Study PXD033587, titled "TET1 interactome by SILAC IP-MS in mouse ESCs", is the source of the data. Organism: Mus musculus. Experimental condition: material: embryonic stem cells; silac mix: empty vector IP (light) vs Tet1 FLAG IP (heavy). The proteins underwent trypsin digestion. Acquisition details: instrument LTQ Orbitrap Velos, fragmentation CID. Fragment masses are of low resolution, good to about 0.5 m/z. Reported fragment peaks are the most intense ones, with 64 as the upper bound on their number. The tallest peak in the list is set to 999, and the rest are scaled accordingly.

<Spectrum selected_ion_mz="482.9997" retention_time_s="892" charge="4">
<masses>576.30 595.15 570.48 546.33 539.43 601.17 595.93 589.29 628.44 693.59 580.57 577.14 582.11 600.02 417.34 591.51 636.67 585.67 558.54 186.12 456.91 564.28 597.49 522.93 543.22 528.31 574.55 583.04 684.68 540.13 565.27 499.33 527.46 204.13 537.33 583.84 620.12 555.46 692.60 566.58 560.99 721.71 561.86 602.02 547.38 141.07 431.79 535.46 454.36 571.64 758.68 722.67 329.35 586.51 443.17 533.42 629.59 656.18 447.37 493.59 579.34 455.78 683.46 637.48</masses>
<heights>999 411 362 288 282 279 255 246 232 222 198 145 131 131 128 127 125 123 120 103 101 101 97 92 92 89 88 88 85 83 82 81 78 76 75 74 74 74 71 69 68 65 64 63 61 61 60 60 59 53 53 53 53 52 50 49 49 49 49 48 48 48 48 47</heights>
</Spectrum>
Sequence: K[Carbamidomethyl]QTENARPSGEKENVGK
Estimated probability: 0.30
Alternatives: KQTE[Carbamidomethyl]NARPSGEKENVGK (0.25); [Carbamidomethyl]-KQTENARPSGEKENVGK (0.20)
Precursor neutral mass: 1927.970 Da
Peaks accounted for (top candidate): 576.30 b15^3; 595.15 b16^3; 546.33 y5; 539.43 y15^3; 601.17 y11^2; 628.44 b11^2; 693.59 y13^2; 582.11 y16^3; 417.34 y4; 636.67 y12^2; 186.12 y2-18; 564.28 b10^2; 522.93 y10^2; 543.22 b14^3; 528.31 y5-18; 204.13 y2; 692.60 b12^2; 547.38 y5 iso1; 535.46 b9^2